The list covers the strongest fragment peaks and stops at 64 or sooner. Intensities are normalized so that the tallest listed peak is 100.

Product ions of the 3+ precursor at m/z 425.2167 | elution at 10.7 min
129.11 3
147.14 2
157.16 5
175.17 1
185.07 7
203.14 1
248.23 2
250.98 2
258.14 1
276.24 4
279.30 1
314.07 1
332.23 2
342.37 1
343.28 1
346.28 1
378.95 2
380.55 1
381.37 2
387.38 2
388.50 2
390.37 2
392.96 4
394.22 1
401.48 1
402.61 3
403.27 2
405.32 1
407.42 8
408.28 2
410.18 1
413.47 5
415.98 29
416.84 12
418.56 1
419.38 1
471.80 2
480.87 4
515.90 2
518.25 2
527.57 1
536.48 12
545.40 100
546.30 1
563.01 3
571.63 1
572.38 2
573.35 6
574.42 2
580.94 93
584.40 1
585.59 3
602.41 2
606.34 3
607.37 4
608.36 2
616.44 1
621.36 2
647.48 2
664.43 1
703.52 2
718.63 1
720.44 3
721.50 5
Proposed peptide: IAEEQGKDAANK
Estimated confidence: 0.99
Other candidates: -
Molecular formula: C52H88N16O21
Precursor error: -2.1 ppm
Intensity explained: 71%
Protein: Isocitrate dehydrogenase [NADP] (icd, P39126)
Residues: 257-268
Taxon: Bacillus subtilis
Neutral mass: 1272.628 Da
What each peak is: 129.11: y1-H2O; 147.14: y1; 157.16: a2; 185.07: b2; 378.95: b7^2; 407.42: y8-H2O^2; 415.98: y8^2; 480.87: y9^2; 518.25: y5; 536.48: y10-H2O^2; 545.40: y10^2; 580.94: y11^2; 703.52: y7

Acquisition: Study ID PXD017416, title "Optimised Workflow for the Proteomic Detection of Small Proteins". The biological source of the sample is Bacillus subtilis subsp. subtilis str. 168. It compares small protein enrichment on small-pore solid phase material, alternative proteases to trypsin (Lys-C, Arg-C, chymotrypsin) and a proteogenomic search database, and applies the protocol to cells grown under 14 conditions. Digestion: trypsin. How were the ions fragmented? By CID. Expect fragment mass errors of up to 0.5 m/z.